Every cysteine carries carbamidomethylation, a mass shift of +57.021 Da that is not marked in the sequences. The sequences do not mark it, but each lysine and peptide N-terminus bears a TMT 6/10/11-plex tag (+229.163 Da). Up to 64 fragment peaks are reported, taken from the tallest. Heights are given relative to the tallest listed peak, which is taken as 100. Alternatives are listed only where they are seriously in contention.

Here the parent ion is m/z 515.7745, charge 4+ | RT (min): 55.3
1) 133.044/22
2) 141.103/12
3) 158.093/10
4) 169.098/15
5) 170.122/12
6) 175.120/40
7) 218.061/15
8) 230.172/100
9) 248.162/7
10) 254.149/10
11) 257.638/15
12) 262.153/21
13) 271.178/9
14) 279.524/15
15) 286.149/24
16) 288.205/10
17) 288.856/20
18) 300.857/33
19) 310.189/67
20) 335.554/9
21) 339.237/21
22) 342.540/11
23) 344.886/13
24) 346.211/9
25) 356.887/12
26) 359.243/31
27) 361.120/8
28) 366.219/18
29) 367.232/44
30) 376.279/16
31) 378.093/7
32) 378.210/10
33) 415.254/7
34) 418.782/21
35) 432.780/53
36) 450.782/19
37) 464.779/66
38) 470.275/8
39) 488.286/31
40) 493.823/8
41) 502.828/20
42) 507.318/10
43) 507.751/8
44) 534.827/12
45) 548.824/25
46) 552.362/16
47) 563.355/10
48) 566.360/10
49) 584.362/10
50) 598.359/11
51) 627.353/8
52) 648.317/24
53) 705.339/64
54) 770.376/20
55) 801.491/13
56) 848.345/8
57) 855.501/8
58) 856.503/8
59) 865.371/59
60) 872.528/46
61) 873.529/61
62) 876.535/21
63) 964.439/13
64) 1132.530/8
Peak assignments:
175.12,y1
288.21,y2
359.24,y3
488.29,y4
648.32,y5
705.34,y6
865.37,y7
964.44,y8
1132.53,y10
367.23,b1
257.64,b2^2
286.15,b3^2
464.78,b4^2
310.19,b4^3
342.54,b5^3
548.82,b6^2
366.22,b6^3
598.36,b7^2
158.09,y1-NH3
271.18,y2-NH3
470.28,y4-H2O
848.35,y7-NH3
339.24,a1
141.10,int. PA-CO
169.10,int. PA
218.06,int. CG
361.12,int. CEA
378.09,int. CGC
133.04,Imm-C(cam)
230.17,intact tag
Top hit: HM(+15.99)GKPAVCGCEALR 99%
Calculated mass: 2059.0531 Da; Backbone bonds with an ion: 13 of 13; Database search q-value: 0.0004; Source protein: Pyruvate, phosphate dikinase (Dhaf_4251, B8FUI7)

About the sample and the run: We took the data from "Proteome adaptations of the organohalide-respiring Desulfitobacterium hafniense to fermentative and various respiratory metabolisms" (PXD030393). Species sampled: Desulfitobacterium hafniense DCB-2. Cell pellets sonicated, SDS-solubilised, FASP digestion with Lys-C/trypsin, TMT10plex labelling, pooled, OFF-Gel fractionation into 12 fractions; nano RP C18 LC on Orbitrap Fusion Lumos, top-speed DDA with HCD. Experimental condition: strain: DCB-2; material: cells; extract: OFF-Gel peptide fraction; fraction: 12. Digest: trypsin. The measurements used Orbitrap Fusion Lumos as the mass spectrometer and HCD for fragmentation.